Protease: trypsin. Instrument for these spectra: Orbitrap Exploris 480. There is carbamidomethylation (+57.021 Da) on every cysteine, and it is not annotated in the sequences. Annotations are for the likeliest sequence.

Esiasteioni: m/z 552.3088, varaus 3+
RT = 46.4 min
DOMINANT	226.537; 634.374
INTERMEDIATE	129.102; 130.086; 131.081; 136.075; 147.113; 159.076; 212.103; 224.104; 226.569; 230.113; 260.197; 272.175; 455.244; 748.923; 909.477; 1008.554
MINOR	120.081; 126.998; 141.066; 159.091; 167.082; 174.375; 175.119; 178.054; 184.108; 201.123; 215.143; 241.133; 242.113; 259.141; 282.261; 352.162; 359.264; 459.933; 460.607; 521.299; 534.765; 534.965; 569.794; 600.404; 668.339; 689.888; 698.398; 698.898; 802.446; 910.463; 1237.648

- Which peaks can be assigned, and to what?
  y1 147.11; y2 260.20; y3 359.26; y5 600.40; y11^2+ 634.37; y12^2+ 698.40; y13^2+ 748.92; b2 159.08; y1-H2O 129.10; y1-NH3 130.09; y12-NH3^2+ 689.89; b2-H2O 141.07; b3-H2O 242.11; a2 131.08; int(PGRDIE) 668.34; y12^2+ M+1 698.90

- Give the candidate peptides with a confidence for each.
  GTTQPGRDIELQVLK
Posterior probability: 0.99

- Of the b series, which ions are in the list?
  b2.